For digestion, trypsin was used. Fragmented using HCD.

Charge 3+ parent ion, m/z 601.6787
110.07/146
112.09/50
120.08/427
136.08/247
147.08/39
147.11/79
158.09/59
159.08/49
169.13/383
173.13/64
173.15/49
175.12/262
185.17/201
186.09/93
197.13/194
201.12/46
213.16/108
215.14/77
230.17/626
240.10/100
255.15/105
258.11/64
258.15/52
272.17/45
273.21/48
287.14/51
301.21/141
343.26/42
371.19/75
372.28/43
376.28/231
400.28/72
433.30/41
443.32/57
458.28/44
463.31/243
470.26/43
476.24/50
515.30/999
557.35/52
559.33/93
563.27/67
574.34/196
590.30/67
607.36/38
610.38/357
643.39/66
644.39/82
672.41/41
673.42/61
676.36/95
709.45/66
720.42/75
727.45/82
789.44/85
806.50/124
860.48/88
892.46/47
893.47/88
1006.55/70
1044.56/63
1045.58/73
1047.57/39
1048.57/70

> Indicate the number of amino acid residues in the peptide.
14 amino acid residues.

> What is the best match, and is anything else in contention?
VLEQLTGQQPVFSK(+229.16) (prob. 99%)

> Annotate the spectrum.
ion	m/z
immonium F	120.08
a2	185.17
b2	213.16
cleaved tag	230.17
internal TGQ	287.14
internal LEQ	371.19
y1	376.28
y2	463.31
b4	470.26
y3	610.38
y4	709.45
y5	806.50